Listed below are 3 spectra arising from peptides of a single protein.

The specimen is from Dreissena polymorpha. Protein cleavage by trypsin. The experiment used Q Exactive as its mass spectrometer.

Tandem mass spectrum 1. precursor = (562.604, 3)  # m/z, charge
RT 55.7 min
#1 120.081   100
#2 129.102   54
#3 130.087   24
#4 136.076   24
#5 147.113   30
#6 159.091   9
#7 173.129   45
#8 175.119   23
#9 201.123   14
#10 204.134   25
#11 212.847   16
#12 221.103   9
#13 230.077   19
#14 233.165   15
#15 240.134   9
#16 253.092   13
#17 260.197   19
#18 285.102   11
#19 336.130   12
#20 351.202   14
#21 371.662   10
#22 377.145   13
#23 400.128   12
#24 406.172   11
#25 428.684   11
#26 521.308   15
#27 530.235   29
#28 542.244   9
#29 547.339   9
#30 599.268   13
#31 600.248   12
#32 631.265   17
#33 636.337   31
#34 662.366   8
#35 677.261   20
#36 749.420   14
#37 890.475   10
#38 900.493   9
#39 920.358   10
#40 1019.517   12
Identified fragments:
147.113,y1 +K
260.197,y2 +L
204.134,y3 2+ +F
521.308,y4 +N
636.337,y5 +D
749.420,y6 +I
129.102,y1-H2O
130.087,y1-NH3
530.235,b4-NH3
920.358,b7-NH3
631.265,b10-H2O 2+
230.077,DN internal
377.145,DNF internal
120.081,imm. F
First choice: QFRDM[Oxidation]ENIDNFLK
Conf.: 99%

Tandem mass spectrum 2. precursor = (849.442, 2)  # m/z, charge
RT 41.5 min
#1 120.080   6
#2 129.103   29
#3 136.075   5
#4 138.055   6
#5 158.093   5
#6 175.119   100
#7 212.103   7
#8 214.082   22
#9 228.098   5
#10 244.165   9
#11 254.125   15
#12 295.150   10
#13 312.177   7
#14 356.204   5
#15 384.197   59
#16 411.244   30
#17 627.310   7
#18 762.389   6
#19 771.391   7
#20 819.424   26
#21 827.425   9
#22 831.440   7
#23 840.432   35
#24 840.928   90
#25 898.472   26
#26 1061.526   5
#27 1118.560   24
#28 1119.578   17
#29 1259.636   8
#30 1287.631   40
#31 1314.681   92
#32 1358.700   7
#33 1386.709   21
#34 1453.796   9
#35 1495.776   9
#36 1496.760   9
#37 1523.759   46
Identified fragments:
175.119,y1 +R
312.177,y2 +H
411.244,y3 +V
898.472,y8
1061.526,y9 +Y
1118.560,y10 +G
1314.681,y12 +PV
228.098,b2 +[Acetyl]-AN
384.197,b3 +R
1287.631,b12
1386.709,b13 +V
1523.759,b14 +H
762.389,b14 2+
158.093,y1-NH3
295.150,y2-NH3
356.204,a3
1259.636,a12
1358.700,a13
840.432,precursor-H2O 2+
840.928,precursor-NH3 2+
136.075,imm. Y
First choice: [Acetyl]-ANRPVGYGLTSEVHR
Conf.: 99%

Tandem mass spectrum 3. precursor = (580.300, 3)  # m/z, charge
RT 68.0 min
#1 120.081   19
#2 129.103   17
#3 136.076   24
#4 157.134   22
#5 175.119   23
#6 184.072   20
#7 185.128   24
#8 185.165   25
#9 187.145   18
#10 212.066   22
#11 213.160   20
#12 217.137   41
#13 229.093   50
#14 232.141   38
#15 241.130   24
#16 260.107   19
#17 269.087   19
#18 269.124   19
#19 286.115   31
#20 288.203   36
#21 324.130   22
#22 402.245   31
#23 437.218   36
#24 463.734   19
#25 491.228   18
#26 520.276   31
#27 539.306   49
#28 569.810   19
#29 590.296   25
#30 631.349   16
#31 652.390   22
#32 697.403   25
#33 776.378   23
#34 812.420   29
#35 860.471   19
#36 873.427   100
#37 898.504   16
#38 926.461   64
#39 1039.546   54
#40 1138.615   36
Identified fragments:
175.119,y1 +R
232.141,y2 +G
402.245,y4 +AV
539.306,y5 +H
652.390,y6 +I
812.420,y7 +C[Carbamidomethyl]
926.461,y8 +N
463.734,y8 2+
1039.546,y9 +L
520.276,y9 2+
1138.615,y10 +V
569.810,y10 2+
229.093,b2 +NN
286.115,b3 +G
212.066,b2-NH3
269.087,b3-NH3
157.134,AI-CO internal
185.128,AI internal
185.165,IV-CO internal
213.160,IV internal
260.107,GMA internal
First choice: NNGMAIVLNC[Carbamidomethyl]IHAVGR
Conf.: 99%

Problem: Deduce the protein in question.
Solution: Transgelin (DPMN_103316, A0A9D4H5V8).

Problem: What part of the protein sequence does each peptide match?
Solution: ANRPVGYGLTSEVHR (2-16), QFRDMENIDNFLK (92-104), NNGMAIVLNCIHAVGR (126-141).

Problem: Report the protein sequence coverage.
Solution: They cover 44 of 202 residues (22%).